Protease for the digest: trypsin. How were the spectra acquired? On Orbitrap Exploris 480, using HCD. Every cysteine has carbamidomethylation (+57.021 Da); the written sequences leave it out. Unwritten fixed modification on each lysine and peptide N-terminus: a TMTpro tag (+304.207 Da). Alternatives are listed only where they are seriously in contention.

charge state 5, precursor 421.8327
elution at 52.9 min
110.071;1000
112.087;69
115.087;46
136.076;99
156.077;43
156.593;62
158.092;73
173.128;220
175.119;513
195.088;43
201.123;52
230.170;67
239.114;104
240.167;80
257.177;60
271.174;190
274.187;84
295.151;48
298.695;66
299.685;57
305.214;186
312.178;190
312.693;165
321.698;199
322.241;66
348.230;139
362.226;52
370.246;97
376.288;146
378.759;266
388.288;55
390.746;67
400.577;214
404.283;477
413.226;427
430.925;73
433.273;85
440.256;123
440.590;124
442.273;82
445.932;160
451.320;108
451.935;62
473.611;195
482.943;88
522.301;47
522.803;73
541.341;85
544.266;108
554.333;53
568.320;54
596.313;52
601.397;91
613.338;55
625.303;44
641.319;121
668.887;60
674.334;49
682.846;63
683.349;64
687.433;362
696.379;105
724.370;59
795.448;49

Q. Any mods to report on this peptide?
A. Modifications to report: none.

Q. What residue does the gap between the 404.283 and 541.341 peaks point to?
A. Observed 137.058, residue mass 137.059, matched to histidine (H).

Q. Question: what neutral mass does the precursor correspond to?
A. The expression (m/z − 1.00728) × 5 evaluates to 2104.127 Da.

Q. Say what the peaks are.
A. 175.12 -> y1; 312.18 -> y2; 156.59 -> y2^2+; 413.23 -> y3; 544.27 -> y4; 641.32 -> y5; 682.85 -> y11^2+; 404.28 -> b1; 541.34 -> b2; 271.17 -> b2^2+; 321.70 -> b3^2+; 668.89 -> b9^2+; 158.09 -> y1-NH3; 295.15 -> y2-NH3; 674.33 -> y11-NH3^2+; 312.69 -> b3-H2O^2+; 362.23 -> b4-H2O^2+; 376.29 -> a1; 173.13 -> TV-CO internal; 201.12 -> TV internal; 239.11 -> HT internal; 110.07 -> imm H; 112.09 -> imm R-NH3; 305.21 -> intact tag; 683.35 -> y11^2+ iso1

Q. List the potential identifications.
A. VHTVVDRPQQPMTHR (0.99)

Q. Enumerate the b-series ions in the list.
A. b1, b2, b3 and b9.

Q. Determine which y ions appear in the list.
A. y1, y2, y3, y4, y5 and y11.